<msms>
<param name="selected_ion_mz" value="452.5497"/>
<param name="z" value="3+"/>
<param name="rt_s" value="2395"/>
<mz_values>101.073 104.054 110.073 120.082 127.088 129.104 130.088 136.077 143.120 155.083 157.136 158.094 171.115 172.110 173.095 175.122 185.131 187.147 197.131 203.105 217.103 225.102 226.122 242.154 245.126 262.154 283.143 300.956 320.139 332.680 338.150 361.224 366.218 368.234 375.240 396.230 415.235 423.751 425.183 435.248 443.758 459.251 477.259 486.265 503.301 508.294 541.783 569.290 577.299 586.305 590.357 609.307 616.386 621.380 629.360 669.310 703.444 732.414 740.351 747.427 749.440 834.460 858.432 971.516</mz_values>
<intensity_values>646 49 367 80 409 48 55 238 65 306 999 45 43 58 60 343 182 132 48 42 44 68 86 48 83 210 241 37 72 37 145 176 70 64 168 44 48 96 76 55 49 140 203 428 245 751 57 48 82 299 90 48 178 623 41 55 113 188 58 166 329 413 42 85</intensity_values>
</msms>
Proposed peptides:
1. NGYYDNGIFHR (confidence 90%)
Mods: none; Error: +16.1 ppm; Explained intensity: 12%; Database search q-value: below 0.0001; Residues whose order the peaks leave open: N1-Y4, D5-N6, G7-I8, F9-H10
Annotated peaks:
- 110.073: Imm-H
- 120.082: Imm-F
- 136.077: Imm-Y
- 158.094: y1-NH3
- 175.122: y1
- 459.251: y3
- 629.360: y5
- 858.432: y7

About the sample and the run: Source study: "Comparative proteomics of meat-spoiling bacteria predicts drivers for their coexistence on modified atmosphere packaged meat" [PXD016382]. The sample: material: bacterial cells; medium: meat simulation medium; time: exponential growth phase. The peptides come from proteins digested with trypsin. Tandem mass spectra were obtained on Q Exactive HF-X by means of HCD fragmentation.